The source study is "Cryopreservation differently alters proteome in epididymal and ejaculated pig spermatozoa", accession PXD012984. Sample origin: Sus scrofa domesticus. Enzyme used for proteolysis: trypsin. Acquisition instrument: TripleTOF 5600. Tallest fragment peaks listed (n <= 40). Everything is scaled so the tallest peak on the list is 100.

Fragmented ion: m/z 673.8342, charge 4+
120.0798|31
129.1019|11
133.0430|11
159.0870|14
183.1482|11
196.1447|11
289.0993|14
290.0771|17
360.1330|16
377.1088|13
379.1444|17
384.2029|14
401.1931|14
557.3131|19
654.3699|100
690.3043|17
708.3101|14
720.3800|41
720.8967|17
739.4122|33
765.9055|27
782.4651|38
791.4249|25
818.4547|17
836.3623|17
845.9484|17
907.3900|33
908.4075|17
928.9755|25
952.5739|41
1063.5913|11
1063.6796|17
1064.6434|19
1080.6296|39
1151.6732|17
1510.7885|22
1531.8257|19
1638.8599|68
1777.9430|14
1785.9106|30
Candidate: AFC(cam)ESLQAFGAAC(cam)QAQGIKPPVWR (99%)
Modifications: carbamidomethylation on C3 and carbamidomethylation on C13
Monoisotopic mass: 2691.3050 Da
Precursor mass error: +1.0 ppm
Intensity explained: 68%
Neutral mass: 2691.308 Da
Fragment annotation: y4 557.3131 | y5 654.3699 | y6 782.4651 | y8 952.5739 | y9 1080.6296 | y10 1151.6732 | y12²⁺ 720.3800 | y13 1510.7885 | y14²⁺ 791.4249 | y15 1638.8599 | y16 1785.9106 | y17²⁺ 928.9755 | b3 379.1444 | b6 708.3101 | b7 836.3623 | b8 907.3900 | y9-NH3 1063.5913 | b6-H2O 690.3043 | int. AC(cam)Q 360.1330 | int. C(cam)ES 377.1088 | F immonium 120.0798 | C(cam) immonium 133.0430